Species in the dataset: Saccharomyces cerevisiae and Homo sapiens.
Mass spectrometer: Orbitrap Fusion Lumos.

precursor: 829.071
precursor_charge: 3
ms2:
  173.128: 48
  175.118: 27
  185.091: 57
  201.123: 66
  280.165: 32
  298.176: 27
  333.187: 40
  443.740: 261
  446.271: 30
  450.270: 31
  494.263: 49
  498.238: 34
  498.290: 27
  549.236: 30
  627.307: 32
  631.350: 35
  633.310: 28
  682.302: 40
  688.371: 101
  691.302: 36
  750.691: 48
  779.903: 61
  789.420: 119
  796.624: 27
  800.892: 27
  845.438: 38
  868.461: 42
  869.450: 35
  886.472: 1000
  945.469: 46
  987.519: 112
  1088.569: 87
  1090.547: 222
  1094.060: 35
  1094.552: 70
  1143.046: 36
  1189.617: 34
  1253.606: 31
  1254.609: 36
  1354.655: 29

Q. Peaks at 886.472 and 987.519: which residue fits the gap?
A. Gap of 101.047 observed, consistent with residue mass 101.048 for threonine (T).

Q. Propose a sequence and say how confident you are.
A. ISPSLMS[Phospho]PSKTSTTTPTGNAIASR (good, 95%)

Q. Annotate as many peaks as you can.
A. 173.128 -> a2, 175.118 -> y1, 185.091 -> internal-SP, 201.123 -> b2, 280.165 -> b3-H2O, 298.176 -> b3, 333.187 -> y3, 443.740 -> y9^2+, 446.271 -> y4, 494.263 -> y10^2+, 498.290 -> b5, 631.350 -> y6, 688.371 -> y7, 789.420 -> y8, 845.438 -> y17^2+, 868.461 -> y9-H2O, 869.450 -> y9-NH3, 886.472 -> y9, 945.469 -> y19-H3PO4^2+, 987.519 -> y10, 1088.569 -> y11, 1094.060 -> y22-H3PO4^2+, 1094.552 -> y22-H3PO4^2+ isotope, 1143.046 -> y22^2+, 1189.617 -> y12

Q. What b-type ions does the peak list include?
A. b2, b3 and b5.

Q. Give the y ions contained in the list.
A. y1, y3, y4, y6, y7, y8, y9, y10, y11, y12, y17 and y22.

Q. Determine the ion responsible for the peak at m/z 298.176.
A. At m/z 298.176: b3, corresponding to the first 3 residues (ISP), charge 1+.

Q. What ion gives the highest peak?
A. m/z 886.472 is assigned as y9, that is, the last 9 residues (PTGNAIASR), charge 1+.